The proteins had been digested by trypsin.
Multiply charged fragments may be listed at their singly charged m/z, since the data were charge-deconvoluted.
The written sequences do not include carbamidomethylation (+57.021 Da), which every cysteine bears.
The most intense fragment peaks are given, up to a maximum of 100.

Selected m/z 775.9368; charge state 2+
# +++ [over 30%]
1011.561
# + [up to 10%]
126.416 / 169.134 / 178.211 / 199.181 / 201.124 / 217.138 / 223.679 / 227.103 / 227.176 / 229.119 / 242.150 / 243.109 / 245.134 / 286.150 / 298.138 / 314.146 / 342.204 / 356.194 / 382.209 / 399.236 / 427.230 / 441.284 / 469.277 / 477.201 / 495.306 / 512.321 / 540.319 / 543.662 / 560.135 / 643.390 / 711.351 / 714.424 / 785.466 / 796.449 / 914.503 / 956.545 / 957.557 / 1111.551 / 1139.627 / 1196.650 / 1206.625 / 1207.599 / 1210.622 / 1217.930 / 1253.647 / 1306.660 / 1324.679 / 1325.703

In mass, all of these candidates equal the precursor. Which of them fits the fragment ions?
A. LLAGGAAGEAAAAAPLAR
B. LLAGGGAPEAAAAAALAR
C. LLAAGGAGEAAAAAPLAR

B, LLAGGGAPEAAAAAALAR. A count of matched b and y ions gives 5 for A, 12 for B and 3 for C.

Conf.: near certain
Marked peaks:
ion	m/z
y7	643.390
y8	714.424
y9	785.466
y10	914.503
y11	1011.561
y13	1139.627
y14	1196.650
y15	1253.647
y16	1324.679
b2	227.176
b6	469.277
b7	540.319
a2	199.181
a6	441.284
a7	512.321
PE internal	227.103
LAG internal	242.150
AGGG internal	243.109
APE internal	298.138